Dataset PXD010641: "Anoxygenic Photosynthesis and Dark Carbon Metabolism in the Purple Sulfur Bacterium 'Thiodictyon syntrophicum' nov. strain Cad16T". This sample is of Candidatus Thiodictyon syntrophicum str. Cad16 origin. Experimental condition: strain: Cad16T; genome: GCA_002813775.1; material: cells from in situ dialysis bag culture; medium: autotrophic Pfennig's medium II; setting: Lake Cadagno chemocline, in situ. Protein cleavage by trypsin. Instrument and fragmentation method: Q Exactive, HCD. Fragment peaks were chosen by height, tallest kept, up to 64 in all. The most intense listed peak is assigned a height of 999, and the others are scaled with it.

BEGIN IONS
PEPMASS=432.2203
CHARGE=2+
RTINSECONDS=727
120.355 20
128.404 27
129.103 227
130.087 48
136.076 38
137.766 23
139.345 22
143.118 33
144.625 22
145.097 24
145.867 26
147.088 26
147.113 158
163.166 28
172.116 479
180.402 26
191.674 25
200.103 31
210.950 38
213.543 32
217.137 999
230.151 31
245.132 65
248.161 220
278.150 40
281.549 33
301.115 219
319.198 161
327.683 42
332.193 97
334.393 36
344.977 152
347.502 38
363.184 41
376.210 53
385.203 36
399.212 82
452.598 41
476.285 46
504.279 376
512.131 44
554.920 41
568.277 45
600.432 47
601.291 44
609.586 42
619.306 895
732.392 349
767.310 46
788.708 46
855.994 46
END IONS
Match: MLDGQATK
Assignment confidence: firm
Mods: none; Chemical formula: C35H62N10O13S; Precursor mass error: +4.9 ppm; Explained intensity: 66%; Backbone bonds with an ion: 6 of 7; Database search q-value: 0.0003; Organism: Candidatus Thiodictyon; Precursor neutral mass: 862.426 Da; Residues the ladder does not order: G4-Q5
Identified fragments: {"147.113": "y1", "248.161": "y2", "319.198": "y3", "504.279": "y5", "619.306": "y6", "732.392": "y7", "245.132": "b2", "129.103": "y1-H2O", "130.087": "y1-NH3", "230.151": "y2-H2O", "601.291": "y6-H2O", "217.137": "a2", "200.103": "internal QA", "301.115": "internal DGQ"}